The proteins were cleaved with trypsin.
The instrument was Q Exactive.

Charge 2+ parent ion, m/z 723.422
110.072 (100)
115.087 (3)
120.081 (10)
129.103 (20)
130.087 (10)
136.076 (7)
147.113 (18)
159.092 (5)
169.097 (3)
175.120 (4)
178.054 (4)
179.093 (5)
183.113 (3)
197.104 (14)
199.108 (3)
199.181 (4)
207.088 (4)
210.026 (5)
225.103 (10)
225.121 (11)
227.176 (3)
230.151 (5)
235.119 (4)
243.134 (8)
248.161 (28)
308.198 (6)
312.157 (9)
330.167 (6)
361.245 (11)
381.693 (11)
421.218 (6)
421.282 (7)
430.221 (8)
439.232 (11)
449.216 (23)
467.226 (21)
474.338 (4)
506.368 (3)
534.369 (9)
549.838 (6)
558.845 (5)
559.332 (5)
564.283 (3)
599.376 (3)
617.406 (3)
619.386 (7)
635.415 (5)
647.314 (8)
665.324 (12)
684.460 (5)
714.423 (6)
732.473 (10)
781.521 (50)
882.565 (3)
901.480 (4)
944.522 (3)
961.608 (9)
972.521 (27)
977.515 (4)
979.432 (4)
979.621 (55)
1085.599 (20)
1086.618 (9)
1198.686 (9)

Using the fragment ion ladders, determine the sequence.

A neutral mass of 1444.829 Da follows from the precursor at m/z 723.422 with charge 2+.

y-ion ladder, read starting at the C-terminus, from H2O plus a proton (19.018):
y1 147.113: +128.095 = K
y2 248.161: +101.048 = T
y3 361.245: +113.084 = L/I
y? 684.460: +323.215 = a stretch of undetermined residues
y? 781.521: +97.061 = P
y? 882.565: +101.044 = T
y? 979.621: +97.056 = P
Taking the last y ion from MH+ leaves 466.22 = a stretch of undetermined residues

With a proton (1.007) as the starting point, the b ladder from the N-terminus reads:
b2 243.134: +242.127 = a gap, perhaps E + L/I, or K + N
b3 330.167: +87.033 = S
b4 467.226: +137.059 = H
b5 564.283: +97.057 = P
b6 665.324: +101.041 = T
b? 972.521: +307.197 = a stretch of undetermined residues
b? 1085.599: +113.078 = L/I
b? 1198.686: +113.087 = L/I
MH+ minus water minus the last b ion: 229.14 = a gap, perhaps K + T

The complement of y 684.460 lies 210.14 from b 972.521: a gap, perhaps L/I + P

Reading, N- to C-terminus: {242.127}SHPTP{210.14}LLTK (unresolved stretches are given as masses). L is written for L/I.

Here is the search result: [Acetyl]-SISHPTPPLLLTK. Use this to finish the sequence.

[Acetyl]-SI accounts for the 242.127 gap (calc. 242.127).
PL accounts for the 210.14 gap (calc. 210.137).
Peptide mass: 1444.829 Da (calculated).

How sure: almost certain, 99%
Peak labels: 110.072 = imm(H), 129.103 = y_1-H2O, 130.087 = y_1-NH3, 147.113 = y_1, 199.108 = internal PT, 199.181 = internal LL-CO, 225.121 = b_2-H2O, 227.176 = internal LL, 230.151 = y_2-H2O, 235.119 = internal HP, 243.134 = b_2, 248.161 = y_2, 308.198 = internal PPL, 312.157 = b_3-H2O, 330.167 = b_3, 361.245 = y_3, 381.693 = b_7²⁺, 421.218 = b_8-H2O²⁺, 421.282 = internal PPLL, 430.221 = b_8²⁺, 439.232 = a_4, 449.216 = b_4-H2O, 467.226 = b_4, 534.369 = internal PPLLL, 549.838 = y_10-H2O²⁺, 558.845 = y_10²⁺, 564.283 = b_5, 619.386 = internal PTPPLL, 635.415 = internal PPLLLT, 647.314 = b_6-H2O, 665.324 = b_6, 684.460 = y_6, 714.423 = precursor-H2O²⁺, 781.521 = y_7, 882.565 = y_8, 944.522 = a_9, 961.608 = y_9-H2O, 972.521 = b_9, 979.621 = y_9, 1085.599 = b_10, 1198.686 = b_11